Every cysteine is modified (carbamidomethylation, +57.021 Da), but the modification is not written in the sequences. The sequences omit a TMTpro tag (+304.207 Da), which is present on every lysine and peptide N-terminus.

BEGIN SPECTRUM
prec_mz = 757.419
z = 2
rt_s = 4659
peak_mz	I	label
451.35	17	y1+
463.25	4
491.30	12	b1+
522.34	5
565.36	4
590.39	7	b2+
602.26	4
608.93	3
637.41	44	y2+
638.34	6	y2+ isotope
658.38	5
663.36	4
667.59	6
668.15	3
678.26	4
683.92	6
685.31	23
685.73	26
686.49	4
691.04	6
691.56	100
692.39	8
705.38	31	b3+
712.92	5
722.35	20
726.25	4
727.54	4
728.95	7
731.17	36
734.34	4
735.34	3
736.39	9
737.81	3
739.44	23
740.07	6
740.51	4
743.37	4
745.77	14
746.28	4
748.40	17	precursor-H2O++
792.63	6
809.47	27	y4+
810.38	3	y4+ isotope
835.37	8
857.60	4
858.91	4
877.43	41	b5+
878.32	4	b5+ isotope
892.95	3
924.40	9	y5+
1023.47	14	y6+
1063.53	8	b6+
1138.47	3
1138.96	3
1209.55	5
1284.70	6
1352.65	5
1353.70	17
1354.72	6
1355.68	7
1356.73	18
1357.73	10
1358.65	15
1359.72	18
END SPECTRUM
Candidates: {"WVDGDWK": "99%"}
Modified residues: only the fixed ones | Chemical formula: C59[13C]14H106N12[15N]4O18 | Calculated mass: 1512.8222 Da | Explained intensity: 32% | Organism: Streptomyces formicae | Measured neutral mass: 1512.823 Da

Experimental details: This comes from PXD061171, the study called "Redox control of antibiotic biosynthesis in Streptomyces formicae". Taxon: Streptomyces formicae. Conditions of this sample: material: whole-cell biomass; medium: SFM agar; time: 5 days growth. Digestion was done with trypsin. Recorded with CID fragmentation (instrument: Orbitrap Eclipse). Expect fragment mass errors of up to 0.5 m/z.